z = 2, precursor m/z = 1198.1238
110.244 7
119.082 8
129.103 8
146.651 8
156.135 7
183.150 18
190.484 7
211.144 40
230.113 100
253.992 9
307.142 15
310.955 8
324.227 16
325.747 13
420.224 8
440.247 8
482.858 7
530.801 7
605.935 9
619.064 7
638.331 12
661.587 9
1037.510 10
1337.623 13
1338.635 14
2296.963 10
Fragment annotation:
307.142  y2
420.224  y3
638.331  y5
1037.510  y9
230.113  b2
440.247  b4
129.103  y1-H2O
183.150  int. IP-CO
211.144  int. IP
324.227  int. IPI
Call: TQIPILTYQGGSVEAAQAFLC(+57.02)K (confidence 90%)
Molecular formula: C107H171N27O33S
Calculated monoisotopic mass: 2394.2253 Da
Explained intensity: 62%
Cleavages seen: 6 of 21
Species: Homo sapiens
Measured neutral mass: 2394.233 Da
Residues the ladder does not order: T1-Q2, I3-P4, I5-V13, E14-Q17, A18-F19, C21-K22

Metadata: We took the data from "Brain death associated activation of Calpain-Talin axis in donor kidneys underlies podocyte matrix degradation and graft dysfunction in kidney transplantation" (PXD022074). The sample analysed here came from Homo sapiens. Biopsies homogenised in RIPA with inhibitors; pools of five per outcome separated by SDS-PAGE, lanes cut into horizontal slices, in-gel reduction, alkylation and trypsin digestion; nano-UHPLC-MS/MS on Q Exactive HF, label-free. Conditions of this sample: run type: fraction series; material: kidney cortex biopsy, pooled; fraction: gel slice 11. Proteolytic enzyme: trypsin. MS/MS acquired on Q Exactive HF.